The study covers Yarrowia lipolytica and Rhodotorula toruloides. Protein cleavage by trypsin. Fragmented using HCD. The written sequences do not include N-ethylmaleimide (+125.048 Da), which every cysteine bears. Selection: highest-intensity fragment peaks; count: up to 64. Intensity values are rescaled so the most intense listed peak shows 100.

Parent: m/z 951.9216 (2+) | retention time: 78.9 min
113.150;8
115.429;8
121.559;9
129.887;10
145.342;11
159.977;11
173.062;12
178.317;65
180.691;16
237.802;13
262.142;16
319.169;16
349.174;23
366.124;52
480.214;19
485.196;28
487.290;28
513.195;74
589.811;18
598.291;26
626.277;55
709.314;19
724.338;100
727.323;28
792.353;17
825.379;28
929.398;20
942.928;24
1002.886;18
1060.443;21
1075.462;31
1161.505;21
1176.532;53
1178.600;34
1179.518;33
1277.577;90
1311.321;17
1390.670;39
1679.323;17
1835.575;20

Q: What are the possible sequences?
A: CHFLTTSYTPFMSDK (99%)

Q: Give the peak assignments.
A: 724.338 is y6 | 1277.577 is y11 | 513.195 is b3 | 626.277 is b4 | 1176.532 is y10 | 366.124 is b2 | 1390.670 is y12 | 1179.518 is b9 | 825.379 is y7 | 485.196 is a3 | 727.323 is b5 | 942.928 is p-H2O++ | 349.174 is y3 | 1060.443 is b8-H2O | 1161.505 is b9-H2O | 709.314 is b5-H2O | 480.214 is y4 | 262.142 is y2

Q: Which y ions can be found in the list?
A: y2, y3, y4, y6, y7, y10, y11 and y12.

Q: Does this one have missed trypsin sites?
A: The peptide contains none.

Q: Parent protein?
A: Tubulin gamma chain (RHTO0S_18e00430g, A0A061BKI7, Rhodotorula toruloides), residues 293 to 307 (shared; other genes: 1).